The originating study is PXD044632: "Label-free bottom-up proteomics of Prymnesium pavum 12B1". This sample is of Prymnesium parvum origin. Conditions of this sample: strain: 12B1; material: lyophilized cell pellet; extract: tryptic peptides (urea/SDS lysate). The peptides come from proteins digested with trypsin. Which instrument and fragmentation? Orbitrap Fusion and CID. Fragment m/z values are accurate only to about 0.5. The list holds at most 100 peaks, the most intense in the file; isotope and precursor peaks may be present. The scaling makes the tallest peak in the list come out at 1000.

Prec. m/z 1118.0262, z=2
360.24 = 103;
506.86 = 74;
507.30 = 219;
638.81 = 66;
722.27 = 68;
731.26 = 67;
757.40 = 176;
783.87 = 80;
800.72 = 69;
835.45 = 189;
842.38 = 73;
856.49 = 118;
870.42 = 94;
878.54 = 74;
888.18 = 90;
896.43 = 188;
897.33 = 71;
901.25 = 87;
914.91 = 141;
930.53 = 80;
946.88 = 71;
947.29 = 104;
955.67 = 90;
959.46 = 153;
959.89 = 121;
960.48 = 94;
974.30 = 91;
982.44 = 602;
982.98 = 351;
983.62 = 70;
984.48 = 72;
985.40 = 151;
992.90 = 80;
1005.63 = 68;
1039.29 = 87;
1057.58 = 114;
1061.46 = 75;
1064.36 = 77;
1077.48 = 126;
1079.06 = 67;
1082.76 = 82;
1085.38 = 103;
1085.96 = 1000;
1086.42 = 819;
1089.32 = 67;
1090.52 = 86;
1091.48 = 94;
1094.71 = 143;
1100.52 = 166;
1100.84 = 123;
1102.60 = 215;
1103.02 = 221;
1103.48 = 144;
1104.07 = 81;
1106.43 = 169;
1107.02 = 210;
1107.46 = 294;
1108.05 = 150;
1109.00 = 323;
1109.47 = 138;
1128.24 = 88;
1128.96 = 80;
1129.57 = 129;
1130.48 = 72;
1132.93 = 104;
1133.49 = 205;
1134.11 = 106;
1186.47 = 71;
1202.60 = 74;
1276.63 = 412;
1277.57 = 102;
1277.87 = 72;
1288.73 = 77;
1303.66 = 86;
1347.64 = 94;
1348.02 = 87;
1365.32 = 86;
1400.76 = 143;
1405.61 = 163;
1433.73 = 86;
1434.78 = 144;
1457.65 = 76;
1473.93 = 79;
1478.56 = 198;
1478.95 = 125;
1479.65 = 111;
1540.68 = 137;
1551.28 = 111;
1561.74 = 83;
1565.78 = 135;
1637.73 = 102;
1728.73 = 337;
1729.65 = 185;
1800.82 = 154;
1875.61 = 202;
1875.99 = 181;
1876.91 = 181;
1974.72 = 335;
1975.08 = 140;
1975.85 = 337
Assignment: AAEYPFRPTGGEAMSYFVGGK
Assignment confidence: almost certain, 99%
Modified residues: none; Calculated monoisotopic mass: 2234.0466 Da; Mass error: -3.9 ppm; Matched intensity: 33%; Cleavages seen: 14 of 20; Measured neutral mass: 2234.038 Da; Stretches of unproven order: A2-E3, P5-R7, G11-E12, G19-K21
Peaks accounted for: y4+ at 360.24 | y5+ at 507.30 | b12++ at 638.81 | y7+ at 757.40 | b7+ at 835.45 | y8-H2O+ at 870.42 | y17++ at 901.25 | y9+ at 959.46 | y18++ at 982.44 | a9+ at 1005.63 | y20++ at 1082.76 | b10+ at 1090.52 | prec-H2O++ at 1109.00 | b11-H2O+ at 1129.57 | y12+ at 1202.60 | b12+ at 1276.63 | b12+ 13C at 1277.57 | y13+ at 1303.66 | b13+ at 1347.64 | y14+ at 1400.76 | b14+ at 1478.56 | b15+ at 1565.78 | b16+ at 1728.73 | b16+ 13C at 1729.65 | y17+ at 1800.82 | b17+ at 1875.99 | b17+ 13C at 1876.91 | b18+ at 1974.72